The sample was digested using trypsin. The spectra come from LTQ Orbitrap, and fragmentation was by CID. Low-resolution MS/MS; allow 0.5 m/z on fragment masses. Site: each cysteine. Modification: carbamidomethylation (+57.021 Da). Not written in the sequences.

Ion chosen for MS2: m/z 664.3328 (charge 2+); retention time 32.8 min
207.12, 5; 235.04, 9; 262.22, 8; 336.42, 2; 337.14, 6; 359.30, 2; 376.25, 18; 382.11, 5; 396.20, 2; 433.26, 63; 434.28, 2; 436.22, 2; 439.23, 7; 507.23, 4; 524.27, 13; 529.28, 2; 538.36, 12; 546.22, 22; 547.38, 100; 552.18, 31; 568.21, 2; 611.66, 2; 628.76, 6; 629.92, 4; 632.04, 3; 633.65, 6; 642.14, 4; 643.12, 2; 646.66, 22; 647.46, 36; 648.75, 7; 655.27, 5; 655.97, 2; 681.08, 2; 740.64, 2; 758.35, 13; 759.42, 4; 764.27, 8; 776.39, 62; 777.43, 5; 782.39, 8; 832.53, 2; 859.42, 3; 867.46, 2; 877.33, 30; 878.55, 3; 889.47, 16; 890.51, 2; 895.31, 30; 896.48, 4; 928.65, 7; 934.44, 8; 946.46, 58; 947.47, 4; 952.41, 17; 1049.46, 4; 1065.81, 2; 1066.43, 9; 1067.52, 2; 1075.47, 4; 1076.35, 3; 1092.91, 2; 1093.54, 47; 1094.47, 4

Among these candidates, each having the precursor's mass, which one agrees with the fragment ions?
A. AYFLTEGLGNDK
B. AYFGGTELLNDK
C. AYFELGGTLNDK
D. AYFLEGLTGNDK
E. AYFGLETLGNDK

Answer E: AYFGLETLGNDK.

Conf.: near certain, 99%
Peak identities: {"a2": 207.12, "b2": 235.04, "y2": 262.22, "y3": 376.25, "b3": 382.11, "y4": 433.26, "y4 iso1": 434.28, "b4": 439.23, "a5": 524.27, "y5-NH3": 529.28, "y10-H2O^2+": 538.36, "y5": 546.22, "y10^2+": 547.38, "b5": 552.18, "y11^2+": 628.76, "y6": 647.46, "y7-H2O": 758.35, "b7-H2O": 764.27, "y7": 776.39, "y7 iso1": 777.43, "b7": 782.39, "a8": 867.46, "b8-H2O": 877.33, "y8": 889.47, "y8 iso1": 890.51, "b8": 895.31, "b8 iso1": 896.48, "b9-H2O": 934.44, "y9": 946.46, "y9 iso1": 947.47, "b9": 952.41, "b10-NH3": 1049.46, "b10": 1066.43, "b10 iso1": 1067.52, "y10-H2O": 1075.47, "y10-H2O iso1": 1076.35, "y10": 1093.54, "y10 iso1": 1094.47}